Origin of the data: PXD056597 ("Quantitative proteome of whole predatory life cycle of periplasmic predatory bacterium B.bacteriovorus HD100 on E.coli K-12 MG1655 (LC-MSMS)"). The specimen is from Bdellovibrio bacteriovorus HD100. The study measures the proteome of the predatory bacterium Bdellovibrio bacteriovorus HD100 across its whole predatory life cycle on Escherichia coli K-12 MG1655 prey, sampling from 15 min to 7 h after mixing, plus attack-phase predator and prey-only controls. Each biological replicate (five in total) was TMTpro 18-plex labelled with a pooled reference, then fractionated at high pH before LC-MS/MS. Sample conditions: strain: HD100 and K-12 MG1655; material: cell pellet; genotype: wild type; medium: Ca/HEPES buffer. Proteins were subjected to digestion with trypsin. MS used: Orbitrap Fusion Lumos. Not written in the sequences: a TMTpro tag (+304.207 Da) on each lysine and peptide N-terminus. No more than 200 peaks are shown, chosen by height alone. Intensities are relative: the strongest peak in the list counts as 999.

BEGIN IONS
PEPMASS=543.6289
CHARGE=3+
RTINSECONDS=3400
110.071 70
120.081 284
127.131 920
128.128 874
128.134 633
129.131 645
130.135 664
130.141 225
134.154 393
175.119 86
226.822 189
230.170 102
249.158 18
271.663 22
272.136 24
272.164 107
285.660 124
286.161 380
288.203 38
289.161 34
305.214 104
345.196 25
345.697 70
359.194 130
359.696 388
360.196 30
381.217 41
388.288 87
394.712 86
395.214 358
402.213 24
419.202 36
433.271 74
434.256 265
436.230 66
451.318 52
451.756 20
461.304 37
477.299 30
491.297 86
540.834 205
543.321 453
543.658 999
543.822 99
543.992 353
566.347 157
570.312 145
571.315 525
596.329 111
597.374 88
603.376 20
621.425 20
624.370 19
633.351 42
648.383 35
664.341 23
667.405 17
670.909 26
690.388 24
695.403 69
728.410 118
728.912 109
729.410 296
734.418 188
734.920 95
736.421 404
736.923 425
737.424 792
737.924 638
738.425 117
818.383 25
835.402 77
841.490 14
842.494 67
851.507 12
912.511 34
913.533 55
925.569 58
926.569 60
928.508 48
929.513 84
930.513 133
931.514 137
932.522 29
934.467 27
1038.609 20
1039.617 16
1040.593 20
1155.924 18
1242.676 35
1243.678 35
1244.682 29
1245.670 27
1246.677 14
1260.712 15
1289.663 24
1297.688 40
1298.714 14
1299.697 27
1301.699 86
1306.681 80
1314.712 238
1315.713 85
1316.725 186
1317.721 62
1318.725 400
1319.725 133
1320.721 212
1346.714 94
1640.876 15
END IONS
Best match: QYVVGNSSAPFR
Probability: 0.90
Close rivals: none
PTMs: only the fixed ones; Monoisotopic mass: 1627.8643 Da; Mass error: +0.4 ppm; Share of listed intensity explained: 31%; Bonds covered: 7 of 11; Neutral mass: 1627.865 Da; Stretches of unproven order: G5-N6, S8-F11
Explained peaks: imm F (120.081); reporter (127.131); reporter (128.128); reporter (128.134); reporter (129.131); reporter (130.135); reporter (130.141); reporter (134.154); y1 (175.119); y5^2 (289.161); cleaved tag (305.214); y3-NH3 (402.213); b1 (433.271); b2 (596.329); y6 (664.341); a3 (667.405); b3 (695.403); y8-NH3 (818.383); y8 (835.402); y9 (934.467); b10-H2O (1289.663)